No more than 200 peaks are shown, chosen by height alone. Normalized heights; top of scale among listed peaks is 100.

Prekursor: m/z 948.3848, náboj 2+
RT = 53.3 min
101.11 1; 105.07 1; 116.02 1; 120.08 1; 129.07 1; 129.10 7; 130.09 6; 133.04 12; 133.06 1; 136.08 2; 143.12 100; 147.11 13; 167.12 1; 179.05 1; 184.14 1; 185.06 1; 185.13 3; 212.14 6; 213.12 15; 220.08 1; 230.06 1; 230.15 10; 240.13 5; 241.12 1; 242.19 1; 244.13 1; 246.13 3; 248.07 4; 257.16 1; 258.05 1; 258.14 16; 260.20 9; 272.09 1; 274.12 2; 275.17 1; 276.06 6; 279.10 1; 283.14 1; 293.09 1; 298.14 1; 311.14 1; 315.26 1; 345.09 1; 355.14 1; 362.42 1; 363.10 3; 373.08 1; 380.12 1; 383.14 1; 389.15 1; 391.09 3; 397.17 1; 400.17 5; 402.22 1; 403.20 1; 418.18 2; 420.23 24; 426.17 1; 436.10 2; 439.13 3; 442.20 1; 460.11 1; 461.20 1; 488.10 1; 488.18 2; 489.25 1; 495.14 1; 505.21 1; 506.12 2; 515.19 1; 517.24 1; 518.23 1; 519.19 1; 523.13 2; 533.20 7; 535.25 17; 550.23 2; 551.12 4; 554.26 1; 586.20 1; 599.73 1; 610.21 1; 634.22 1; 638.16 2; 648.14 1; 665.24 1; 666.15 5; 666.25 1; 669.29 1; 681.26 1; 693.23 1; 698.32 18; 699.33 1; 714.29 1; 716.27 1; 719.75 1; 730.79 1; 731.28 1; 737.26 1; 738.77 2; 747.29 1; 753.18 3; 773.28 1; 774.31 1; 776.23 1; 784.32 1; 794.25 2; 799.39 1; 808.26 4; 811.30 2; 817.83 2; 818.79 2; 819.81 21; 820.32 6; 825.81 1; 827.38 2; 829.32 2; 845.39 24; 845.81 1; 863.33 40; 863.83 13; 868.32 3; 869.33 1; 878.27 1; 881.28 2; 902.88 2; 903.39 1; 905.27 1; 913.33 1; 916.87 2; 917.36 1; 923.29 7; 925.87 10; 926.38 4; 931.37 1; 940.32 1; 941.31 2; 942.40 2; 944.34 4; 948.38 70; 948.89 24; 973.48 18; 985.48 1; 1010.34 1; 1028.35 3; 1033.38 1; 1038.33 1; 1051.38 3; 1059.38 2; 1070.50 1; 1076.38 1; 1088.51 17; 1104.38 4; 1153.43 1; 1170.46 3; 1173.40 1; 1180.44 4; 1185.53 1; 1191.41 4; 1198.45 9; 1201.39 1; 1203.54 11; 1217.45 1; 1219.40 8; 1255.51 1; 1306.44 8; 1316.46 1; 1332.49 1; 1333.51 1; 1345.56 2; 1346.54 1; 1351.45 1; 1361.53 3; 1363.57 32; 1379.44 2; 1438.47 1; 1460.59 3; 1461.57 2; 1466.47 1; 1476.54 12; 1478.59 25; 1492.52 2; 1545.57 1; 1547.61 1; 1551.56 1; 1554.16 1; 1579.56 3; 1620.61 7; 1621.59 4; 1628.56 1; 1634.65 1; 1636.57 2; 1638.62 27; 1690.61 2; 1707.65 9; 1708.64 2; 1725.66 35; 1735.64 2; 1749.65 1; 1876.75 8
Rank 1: [Carbamidomethyl]-LSC[Carbamidomethyl]DC[Carbamidomethyl]DDKFYDC[Carbamidomethyl]LK [35%]; alternatively none of these [65%]
Measured neutral mass: 1894.755 Da
Assignments:
101.11	imm K
120.08	imm F
129.10	y1-H2O
130.09	y1-NH3
133.04	imm C(cam)
136.08	imm Y
143.12	a1
147.11	y1
220.08	SC[Carbamidomethyl]-CO internal
230.06	SC[Carbamidomethyl]-H2O internal
230.15	a2
240.13	b2-H2O
242.19	y2-H2O
244.13	DK internal
246.13	C[Carbamidomethyl]L-CO internal
248.07	SC[Carbamidomethyl] internal
258.14	b2
260.20	y2
274.12	C[Carbamidomethyl]L internal
276.06	C[Carbamidomethyl]D internal
279.10	YD internal
283.14	FY-CO internal
311.14	FY internal
345.09	SC[Carbamidomethyl]D-H2O internal
363.10	SC[Carbamidomethyl]D internal
389.15	DC[Carbamidomethyl]L internal
391.09	DC[Carbamidomethyl]D internal
400.17	b3-H2O
402.22	y3-H2O
403.20	y3-NH3
418.18	b3
420.23	y3
426.17	FYD internal
436.10	C[Carbamidomethyl]DC[Carbamidomethyl] internal
439.13	YDC[Carbamidomethyl] internal
505.21	a4
506.12	DC[Carbamidomethyl]DD internal
515.19	b4-H2O
517.24	y4-H2O
518.23	y4-NH3
519.19	C[Carbamidomethyl]DDK internal
523.13	SC[Carbamidomethyl]DC[Carbamidomethyl] internal
533.20	b4
535.25	y4
551.12	C[Carbamidomethyl]DC[Carbamidomethyl]D internal
554.26	DKFY internal
586.20	FYDC[Carbamidomethyl] internal
599.73	b9(2+)
665.24	a5
681.26	b10(2+)
693.23	b5
698.32	y5
730.79	y11-H2O(2+)
738.77	b11(2+)
808.26	b6
811.30	y12-NH3(2+)
818.79	b12(2+)
819.81	y12(2+)
820.32	y12(2+) M+1
827.38	y6-H2O
845.39	y6
863.33	y13(2+)
863.83	y13(2+) M+1
905.27	b7-H2O
923.29	b7
948.38	precursor(2+)
948.89	precursor(2+) M+1
973.48	y7
1033.38	b8-H2O
1051.38	b8
1070.50	y8-H2O
1088.51	y8
1170.46	a9
1180.44	b9-H2O
1185.53	y9-H2O
1198.45	b9
1203.54	y9
1345.56	y10-H2O
1346.54	y10-NH3
1363.57	y10
1460.59	y11-H2O
1461.57	y11-NH3
1476.54	b11
1478.59	y11
1620.61	y12-H2O
1621.59	y12-NH3
1636.57	b12
1638.62	y12
1707.65	y13-H2O
1708.64	y13-NH3
1725.66	y13
1749.65	b13

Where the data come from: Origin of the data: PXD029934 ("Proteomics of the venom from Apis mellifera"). Sample from Apis mellifera. Sample details: material: crude venom. The digest was prepared with trypsin. Spectra from Q Exactive HF-X.